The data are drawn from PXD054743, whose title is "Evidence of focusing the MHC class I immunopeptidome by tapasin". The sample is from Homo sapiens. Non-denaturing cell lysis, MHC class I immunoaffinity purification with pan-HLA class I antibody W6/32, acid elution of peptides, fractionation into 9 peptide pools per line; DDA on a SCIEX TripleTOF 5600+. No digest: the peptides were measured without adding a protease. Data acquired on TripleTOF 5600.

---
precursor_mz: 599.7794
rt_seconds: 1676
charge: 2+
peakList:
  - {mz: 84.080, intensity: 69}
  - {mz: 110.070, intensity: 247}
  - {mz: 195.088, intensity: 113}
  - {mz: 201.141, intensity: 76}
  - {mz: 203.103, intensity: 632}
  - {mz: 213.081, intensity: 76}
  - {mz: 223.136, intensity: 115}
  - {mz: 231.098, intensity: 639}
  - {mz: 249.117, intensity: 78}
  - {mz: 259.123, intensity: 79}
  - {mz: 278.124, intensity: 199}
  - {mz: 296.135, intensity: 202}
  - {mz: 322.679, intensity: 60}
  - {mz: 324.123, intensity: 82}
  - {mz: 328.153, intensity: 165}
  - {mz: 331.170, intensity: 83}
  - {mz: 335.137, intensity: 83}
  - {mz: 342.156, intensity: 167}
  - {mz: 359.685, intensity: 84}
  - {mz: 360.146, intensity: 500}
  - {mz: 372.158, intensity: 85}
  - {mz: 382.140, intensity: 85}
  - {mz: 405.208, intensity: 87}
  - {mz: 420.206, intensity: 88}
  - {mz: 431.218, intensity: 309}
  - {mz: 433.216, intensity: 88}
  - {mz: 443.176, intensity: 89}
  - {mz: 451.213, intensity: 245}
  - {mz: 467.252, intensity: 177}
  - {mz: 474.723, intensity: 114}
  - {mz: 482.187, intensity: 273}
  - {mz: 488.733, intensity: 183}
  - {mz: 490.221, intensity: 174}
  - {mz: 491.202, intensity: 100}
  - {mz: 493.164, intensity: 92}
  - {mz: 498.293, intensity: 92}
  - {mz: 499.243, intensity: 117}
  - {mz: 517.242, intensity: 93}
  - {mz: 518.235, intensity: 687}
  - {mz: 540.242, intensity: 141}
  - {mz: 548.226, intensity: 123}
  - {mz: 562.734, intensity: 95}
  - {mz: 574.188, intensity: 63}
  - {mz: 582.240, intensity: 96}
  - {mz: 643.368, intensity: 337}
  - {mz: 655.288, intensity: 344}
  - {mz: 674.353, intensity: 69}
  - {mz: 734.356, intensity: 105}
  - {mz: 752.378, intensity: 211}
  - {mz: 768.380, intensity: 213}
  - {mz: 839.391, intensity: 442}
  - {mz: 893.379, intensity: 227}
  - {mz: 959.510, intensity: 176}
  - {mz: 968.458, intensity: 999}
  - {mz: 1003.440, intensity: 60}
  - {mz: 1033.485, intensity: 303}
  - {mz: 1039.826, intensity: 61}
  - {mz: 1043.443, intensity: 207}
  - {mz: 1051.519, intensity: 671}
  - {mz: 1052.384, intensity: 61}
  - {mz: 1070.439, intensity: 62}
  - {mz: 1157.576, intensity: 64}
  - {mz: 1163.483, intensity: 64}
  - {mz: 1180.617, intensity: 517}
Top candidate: TEEALHASHGF
Confidence: 0.99
Other possibilities: nothing close
Formula: C52H75N15O18
Monoisotopic mass: 1197.5415 Da
Backbone bonds with an ion: 8 of 10
Organism: Homo sapiens
Observed mass: 1197.544 Da
Residues whose order the peaks leave open: T1-E2, A7-S8
Fragment annotation:
* 110.07 = immonium H
* 195.09 = internal HG
* 203.10 = a2
* 231.10 = b2
* 278.12 = internal HAS-H2O
* 296.14 = internal HAS
* 328.15 = y6²⁺
* 342.16 = y3-H2O
* 360.15 = b3
* 420.21 = b8²⁺
* 488.73 = b9²⁺
* 517.24 = b10²⁺
* 518.24 = y5
* 540.24 = y10-H2O²⁺
* 655.29 = y6
* 734.36 = b7-H2O
* 768.38 = y7
* 839.39 = b8
* 968.46 = y9
* 1033.49 = b10